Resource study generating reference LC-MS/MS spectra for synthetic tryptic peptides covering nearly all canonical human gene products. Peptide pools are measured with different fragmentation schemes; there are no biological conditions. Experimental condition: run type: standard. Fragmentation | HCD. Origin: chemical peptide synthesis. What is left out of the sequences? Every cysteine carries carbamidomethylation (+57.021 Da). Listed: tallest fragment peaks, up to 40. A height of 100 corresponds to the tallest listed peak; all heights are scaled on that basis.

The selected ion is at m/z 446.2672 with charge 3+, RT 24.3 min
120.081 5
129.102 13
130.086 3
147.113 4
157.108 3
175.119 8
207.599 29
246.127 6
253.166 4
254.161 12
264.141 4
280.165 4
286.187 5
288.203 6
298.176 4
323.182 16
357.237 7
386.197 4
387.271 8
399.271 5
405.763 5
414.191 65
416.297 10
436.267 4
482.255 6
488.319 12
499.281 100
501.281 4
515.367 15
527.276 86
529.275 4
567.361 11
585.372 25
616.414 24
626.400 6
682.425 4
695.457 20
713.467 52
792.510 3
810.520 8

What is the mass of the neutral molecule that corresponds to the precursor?
With 1.00728 as the proton mass, (m/z − 1.00728) × 3 = 1335.780 Da.

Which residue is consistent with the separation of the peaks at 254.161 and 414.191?
That is a gap of 160.030, so it matches cysteine (C) with carbamidomethylation (residue mass 160.031).

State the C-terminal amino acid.
K = lysine.

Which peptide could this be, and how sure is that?
  RPCLPPTVLRK 99%

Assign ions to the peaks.
y1 147.113, y3 416.297, y4 515.367, y5 616.414, y6 713.467, y6++ 357.237, y7 810.520, y7++ 405.763, b2 254.161, b3 414.191, b3++ 207.599, b4 527.276, b4++ 264.141, y1-H2O 129.102, y1-NH3 130.086, y2-NH3 286.187, y3-NH3 399.271, y6-H2O 695.457, y7-H2O 792.510, a3 386.197, a4 499.281, int PTV-H2O 280.165, int PTV 298.176, int PTVLR 567.361

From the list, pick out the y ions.
y1, y3, y4, y5, y6 and y7.

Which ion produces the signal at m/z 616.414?
The signal at m/z 616.414 corresponds to y5, namely the last 5 residues (TVLRK), charge 1+.